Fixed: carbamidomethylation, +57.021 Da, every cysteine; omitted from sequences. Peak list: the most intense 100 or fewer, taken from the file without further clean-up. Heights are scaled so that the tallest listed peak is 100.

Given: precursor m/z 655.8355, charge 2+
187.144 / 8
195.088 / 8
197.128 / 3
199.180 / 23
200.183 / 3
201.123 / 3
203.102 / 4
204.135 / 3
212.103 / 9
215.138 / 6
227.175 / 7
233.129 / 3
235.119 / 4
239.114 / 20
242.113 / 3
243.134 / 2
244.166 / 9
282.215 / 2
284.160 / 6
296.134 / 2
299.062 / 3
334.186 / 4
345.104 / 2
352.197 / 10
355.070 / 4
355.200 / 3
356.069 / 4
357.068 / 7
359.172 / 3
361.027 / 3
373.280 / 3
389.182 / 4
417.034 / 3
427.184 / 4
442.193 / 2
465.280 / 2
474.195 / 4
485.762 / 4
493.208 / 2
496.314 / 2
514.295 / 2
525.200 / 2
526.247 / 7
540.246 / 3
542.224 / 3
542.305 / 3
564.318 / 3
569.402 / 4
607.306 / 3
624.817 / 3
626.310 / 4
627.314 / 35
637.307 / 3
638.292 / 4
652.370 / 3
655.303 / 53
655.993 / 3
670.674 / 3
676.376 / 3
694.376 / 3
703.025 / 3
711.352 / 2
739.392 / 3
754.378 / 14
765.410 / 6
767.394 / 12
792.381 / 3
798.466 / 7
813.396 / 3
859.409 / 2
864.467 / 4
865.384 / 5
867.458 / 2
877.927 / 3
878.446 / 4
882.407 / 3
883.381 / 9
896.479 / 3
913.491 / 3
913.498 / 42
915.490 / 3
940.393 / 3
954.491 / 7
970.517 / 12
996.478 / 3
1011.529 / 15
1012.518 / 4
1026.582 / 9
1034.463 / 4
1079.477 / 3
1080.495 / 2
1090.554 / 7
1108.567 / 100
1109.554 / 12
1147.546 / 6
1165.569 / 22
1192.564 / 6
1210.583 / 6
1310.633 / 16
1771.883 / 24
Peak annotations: b2 = 203.102, internal PGS = 242.113, y2 = 244.166, y3-H2O = 355.200, y5 = 607.306, y6 = 754.378, y7 = 867.458, y8 = 954.491, y10-H2O = 1090.554, y10 = 1108.567
Candidates:
1. TTPGSIFSFEPK 0.99
PTMs: none
Mass error: +0.8 ppm
Intensity explained: 20%
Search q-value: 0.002
From protein: prolyl oligopeptidase (SAMN05444388_101632, A0A1M5GZK3)
Taxon: Flavobacterium johnsoniae
Observed mass: 1309.656 Da

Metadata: In terms of species, the sample is from Flavobacterium johnsoniae. The sample: strain: CJ1827 (streptomycin-resistant derivative of ATCC 17061); material: cell lysate; medium: Casitone Yeast Extract (CYE); extract: anti-GFP co-immunoprecipitation after DSSO cross-linking. Digested with trypsin. MS/MS acquired on Q Exactive Plus. Charge deconvolution was applied to those fragments whose charge was readable.